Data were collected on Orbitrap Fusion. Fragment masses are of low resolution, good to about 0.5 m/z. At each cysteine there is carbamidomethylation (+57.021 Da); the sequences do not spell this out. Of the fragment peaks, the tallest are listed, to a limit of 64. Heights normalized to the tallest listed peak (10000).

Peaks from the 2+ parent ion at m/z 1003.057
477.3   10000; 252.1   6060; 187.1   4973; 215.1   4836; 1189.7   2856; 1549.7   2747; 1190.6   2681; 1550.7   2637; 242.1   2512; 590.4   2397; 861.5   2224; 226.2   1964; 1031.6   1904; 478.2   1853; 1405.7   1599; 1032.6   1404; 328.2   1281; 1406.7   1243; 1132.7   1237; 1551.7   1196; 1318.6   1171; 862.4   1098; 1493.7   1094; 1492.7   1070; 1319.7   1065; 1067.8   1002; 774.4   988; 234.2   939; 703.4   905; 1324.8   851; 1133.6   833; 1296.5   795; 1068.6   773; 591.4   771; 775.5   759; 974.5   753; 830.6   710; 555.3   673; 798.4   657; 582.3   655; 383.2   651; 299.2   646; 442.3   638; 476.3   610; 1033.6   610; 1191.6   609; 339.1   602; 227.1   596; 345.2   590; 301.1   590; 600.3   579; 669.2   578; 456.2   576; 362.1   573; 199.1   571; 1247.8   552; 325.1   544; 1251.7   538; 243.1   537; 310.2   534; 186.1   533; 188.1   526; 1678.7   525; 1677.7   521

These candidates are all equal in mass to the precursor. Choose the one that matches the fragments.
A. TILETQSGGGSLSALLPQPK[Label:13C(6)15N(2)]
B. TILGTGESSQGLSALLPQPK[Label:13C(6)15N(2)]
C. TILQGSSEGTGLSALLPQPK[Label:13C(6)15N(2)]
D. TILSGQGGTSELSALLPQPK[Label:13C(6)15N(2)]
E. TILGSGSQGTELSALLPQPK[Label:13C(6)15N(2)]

C fits best. Matched b and y ions: 13 for A, 11 for B, 20 for C, 14 for D and 11 for E.

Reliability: very high, 99%
Fragment annotation: y2 252.1, y4 477.3, y5 590.4, y6 703.4, y7 774.4, y8 861.5, y9 974.5, y10 1031.6, y11 1132.7, y12 1189.7, y13 1318.6, y14 1405.7, y15 1492.7, y16 1549.7, y17 1677.7, b2 215.1, b3 328.2, b4 456.2, b6 600.3, y2-H2O 234.2, y3-H2O 362.1, b3-H2O 310.2, b6-H2O 582.3, b7-H2O 669.2, b8-H2O 798.4, a2 187.1, y4+i 478.2, y5+i 591.4, y8+i 862.4, y10+i 1032.6, y11+i 1133.6, y12+i 1190.6, y13+i 1319.7, y14+i 1406.7, y15+i 1493.7, y16+i 1550.7, y17+i 1678.7